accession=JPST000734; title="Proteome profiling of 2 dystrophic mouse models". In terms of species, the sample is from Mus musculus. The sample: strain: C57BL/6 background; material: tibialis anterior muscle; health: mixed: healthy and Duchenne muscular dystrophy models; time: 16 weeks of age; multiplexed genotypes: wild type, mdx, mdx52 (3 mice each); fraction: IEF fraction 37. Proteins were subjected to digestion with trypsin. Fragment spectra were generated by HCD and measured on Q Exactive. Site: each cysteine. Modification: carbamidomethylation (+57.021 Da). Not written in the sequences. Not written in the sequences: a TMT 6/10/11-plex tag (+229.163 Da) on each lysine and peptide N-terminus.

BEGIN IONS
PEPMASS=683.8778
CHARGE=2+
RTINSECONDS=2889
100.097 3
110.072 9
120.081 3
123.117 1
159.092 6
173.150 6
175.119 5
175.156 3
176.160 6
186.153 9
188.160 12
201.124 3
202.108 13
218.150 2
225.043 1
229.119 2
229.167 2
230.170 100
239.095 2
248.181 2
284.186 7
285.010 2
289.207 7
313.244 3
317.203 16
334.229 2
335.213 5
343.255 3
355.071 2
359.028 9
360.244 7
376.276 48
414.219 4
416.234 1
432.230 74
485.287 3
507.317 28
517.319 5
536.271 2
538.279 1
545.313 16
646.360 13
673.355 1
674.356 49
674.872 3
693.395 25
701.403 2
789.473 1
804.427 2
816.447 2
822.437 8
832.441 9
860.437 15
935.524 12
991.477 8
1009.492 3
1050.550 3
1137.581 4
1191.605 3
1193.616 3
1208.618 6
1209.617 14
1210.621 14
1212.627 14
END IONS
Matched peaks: y1 (376.276); y2 (507.317); y3 (693.395); y4 (822.437); y5 (935.524); y6 (1050.550); b1 (317.203); b2 (432.230); b3 (545.313); b4 (674.356); b5 (860.437); b6 (991.477); y4-H2O (804.427); b2-H2O (414.219); a1 (289.207); a3 (517.319); a4 (646.360); a5 (832.441); parent-H2O++ (674.872); internal-DL-CO (201.124); internal-DL (229.119); imm(W) (159.092); intact tag (230.170)
Best hit: SDLEWMK
Est. probability: 0.99
PTMs: only the fixed ones; Elemental formula: C56[13C]8H101N11[15N]2O17S; Share of listed intensity explained: 70%; Cleavages seen: 6 of 6; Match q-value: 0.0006; Neutral mass: 1365.741 Da